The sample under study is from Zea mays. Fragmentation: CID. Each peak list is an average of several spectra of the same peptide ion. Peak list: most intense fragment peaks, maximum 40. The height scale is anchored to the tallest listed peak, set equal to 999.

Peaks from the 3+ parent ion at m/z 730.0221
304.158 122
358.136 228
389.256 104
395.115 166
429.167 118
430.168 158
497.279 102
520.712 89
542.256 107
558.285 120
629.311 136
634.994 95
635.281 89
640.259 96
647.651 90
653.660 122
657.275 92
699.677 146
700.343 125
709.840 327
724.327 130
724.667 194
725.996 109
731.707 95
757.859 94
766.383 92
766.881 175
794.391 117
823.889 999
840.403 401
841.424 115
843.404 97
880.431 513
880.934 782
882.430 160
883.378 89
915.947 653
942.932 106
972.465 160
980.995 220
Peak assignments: y2+ at 304.158, y5+ at 629.311, y7+ at 840.403, y9++ at 558.285, y12++ at 709.840, y13++ at 766.383, y14++ at 823.889, y15++ at 880.431, y16++ at 915.947, y17+++ at 653.660, b3+ at 358.136, b4+ at 429.167, b5+ at 542.256, b6+ at 657.275, b17++ at 942.932, y13-NH3++ at 757.859, b6-NH3+ at 640.259, parent-NH3+++ at 724.327, parent-NH3+++ iso1 at 724.667, y15++ iso1 at 880.934
Peptide matches:
  N[Deamidated]NQAIDLSTDFKPNLPDER: 50%
  NN[Deamidated]QAIDLSTDFKPNLPDER: 40%
  NNQ[Deamidated]AIDLSTDFKPNLPDER: 5%